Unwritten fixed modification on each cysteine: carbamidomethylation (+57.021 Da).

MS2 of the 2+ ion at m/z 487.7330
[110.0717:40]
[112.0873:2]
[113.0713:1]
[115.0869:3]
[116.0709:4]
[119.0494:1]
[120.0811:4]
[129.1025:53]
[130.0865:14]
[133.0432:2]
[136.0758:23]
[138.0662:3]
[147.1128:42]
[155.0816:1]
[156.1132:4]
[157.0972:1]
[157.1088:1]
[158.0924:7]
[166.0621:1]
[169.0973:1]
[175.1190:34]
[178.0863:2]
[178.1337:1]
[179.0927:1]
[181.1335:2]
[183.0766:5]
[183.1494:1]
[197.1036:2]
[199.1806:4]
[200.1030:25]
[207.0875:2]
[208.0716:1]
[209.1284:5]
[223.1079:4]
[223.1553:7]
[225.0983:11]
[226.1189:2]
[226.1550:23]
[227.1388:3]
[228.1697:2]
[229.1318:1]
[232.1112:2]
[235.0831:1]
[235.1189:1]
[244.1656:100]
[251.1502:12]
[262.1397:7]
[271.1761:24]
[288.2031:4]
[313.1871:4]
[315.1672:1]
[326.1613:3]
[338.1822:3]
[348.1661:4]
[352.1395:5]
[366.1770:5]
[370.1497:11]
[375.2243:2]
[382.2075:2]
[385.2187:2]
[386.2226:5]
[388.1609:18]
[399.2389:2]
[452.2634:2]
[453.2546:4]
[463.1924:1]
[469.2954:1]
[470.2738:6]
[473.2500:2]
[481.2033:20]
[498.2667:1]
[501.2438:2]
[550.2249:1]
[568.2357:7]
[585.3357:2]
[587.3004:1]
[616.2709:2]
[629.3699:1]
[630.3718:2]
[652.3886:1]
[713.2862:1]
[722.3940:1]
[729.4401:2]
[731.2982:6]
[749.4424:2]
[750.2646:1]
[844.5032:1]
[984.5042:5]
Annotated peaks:
| m/z | ion |
|---|---|
| 147.1128 | y1 |
| 244.1656 | y2 |
| 587.3004 | y5 |
| 388.1609 | b3 |
| 501.2438 | b4 |
| 616.2709 | b5 |
| 731.2982 | b6 |
| 129.1025 | y1-H2O |
| 130.0865 | y1-NH3 |
| 226.1550 | y2-H2O |
| 227.1388 | y2-NH3 |
| 370.1497 | b3-H2O |
| 713.2862 | b6-H2O |
| 223.1079 | a2 |
| 473.2500 | a4 |
| 197.1036 | int. SH-CO |
| 207.0875 | int. SH-H2O |
| 223.1553 | int. HL-CO |
| 225.0983 | int. SH |
| 251.1502 | int. HL |
| 338.1822 | int. SHL |
| 366.1770 | int. HLD |
| 481.2033 | int. HLDD |
| 110.0717 | immonium H |
| 136.0758 | immonium Y |
Candidate: YSHLDDPK (confidence 0.95)
Theoretical neutral mass: 973.4505 Da | Explained intensity: 63% | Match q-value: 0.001 | Cleavage: one end was not made by the enzyme | Order taken from the database: Y1-H3

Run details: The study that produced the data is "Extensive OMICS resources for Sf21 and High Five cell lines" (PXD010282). Species in the dataset: Spodoptera frugiperda and Trichoplusia ni. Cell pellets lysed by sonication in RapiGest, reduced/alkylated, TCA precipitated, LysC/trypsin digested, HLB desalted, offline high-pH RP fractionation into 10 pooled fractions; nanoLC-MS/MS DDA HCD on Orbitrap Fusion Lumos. Recorded for this sample: strain: Sf21; material: cells; extract: tryptic peptides, high pH reversed-phase prefractionated; method: MaxQuant Andromeda peak list, HCD FTMS. Digestion enzyme: trypsin. Charge deconvolution was applied to those fragments whose charge was readable.